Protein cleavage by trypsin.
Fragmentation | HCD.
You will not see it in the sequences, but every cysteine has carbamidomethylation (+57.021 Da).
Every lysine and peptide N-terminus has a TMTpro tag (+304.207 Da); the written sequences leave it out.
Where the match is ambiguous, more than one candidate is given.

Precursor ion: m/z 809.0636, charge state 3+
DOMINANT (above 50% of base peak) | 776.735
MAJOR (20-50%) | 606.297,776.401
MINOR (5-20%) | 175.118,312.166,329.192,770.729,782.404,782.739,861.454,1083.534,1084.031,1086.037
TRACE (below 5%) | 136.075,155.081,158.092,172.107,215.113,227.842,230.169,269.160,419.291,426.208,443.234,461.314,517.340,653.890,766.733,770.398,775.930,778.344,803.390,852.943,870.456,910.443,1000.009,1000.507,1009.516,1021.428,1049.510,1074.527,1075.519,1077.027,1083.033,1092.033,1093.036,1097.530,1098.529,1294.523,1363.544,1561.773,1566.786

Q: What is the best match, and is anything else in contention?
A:
1. RKAS[Phospho]GSENEGDYNPGR - 0.98

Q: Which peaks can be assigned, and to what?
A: 136.075: imm Y, 155.081: int. PG, 158.092: y1-NH3, 175.118: y1, 215.113: y2-NH3, 312.166: y3-NH3, 329.192: y3, 426.208: y4-NH3, 443.234: y4, 461.314: b1, 517.340: b4-H3PO4²⁺, 606.297: y5, 653.890: b7-H3PO4²⁺, 776.401: prec-H3PO4³⁺, 776.735: prec-H3PO4³⁺+i, 778.344: y7, 803.390: prec-NH3³⁺, 861.454: b11-H3PO4²⁺, 910.443: b11²⁺, 1000.009: b13-H3PO4²⁺, 1000.507: b13-H3PO4²⁺+i, 1021.428: y9, 1097.530: b14²⁺, 1294.523: y12, 1363.544: y13-H3PO4

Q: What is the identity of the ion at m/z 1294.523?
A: The m/z 1294.523 peak is y12, meaning the last 12 residues (GSENEGDYNPGR), charge 1+.

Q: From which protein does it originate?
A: DNA topoisomerase 2-beta (TOP2B, Q02880), residues 1547 to 1562.

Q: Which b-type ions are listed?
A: b1, b11 and b14.

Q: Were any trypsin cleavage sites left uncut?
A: Number missed: 2, directly after R1 and K2.